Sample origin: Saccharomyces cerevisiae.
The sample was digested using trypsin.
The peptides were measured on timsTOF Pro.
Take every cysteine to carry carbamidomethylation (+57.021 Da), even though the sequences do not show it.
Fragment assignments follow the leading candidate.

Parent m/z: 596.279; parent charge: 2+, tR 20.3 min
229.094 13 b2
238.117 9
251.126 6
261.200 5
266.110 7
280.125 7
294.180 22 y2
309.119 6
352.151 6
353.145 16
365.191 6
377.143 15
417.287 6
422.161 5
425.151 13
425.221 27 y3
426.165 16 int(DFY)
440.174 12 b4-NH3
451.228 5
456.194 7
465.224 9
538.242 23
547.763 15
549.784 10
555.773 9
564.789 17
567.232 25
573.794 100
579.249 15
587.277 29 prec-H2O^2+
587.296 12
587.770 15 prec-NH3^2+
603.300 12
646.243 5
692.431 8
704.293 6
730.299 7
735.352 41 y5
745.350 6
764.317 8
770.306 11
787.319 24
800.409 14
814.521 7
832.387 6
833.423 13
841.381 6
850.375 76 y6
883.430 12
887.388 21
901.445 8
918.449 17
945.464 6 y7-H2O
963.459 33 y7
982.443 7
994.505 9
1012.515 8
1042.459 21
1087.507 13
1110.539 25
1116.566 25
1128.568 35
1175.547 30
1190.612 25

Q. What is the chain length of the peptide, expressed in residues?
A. Number of residues: 9.

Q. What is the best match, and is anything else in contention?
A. NNLDFYMFK - 99%

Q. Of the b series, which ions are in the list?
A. b2.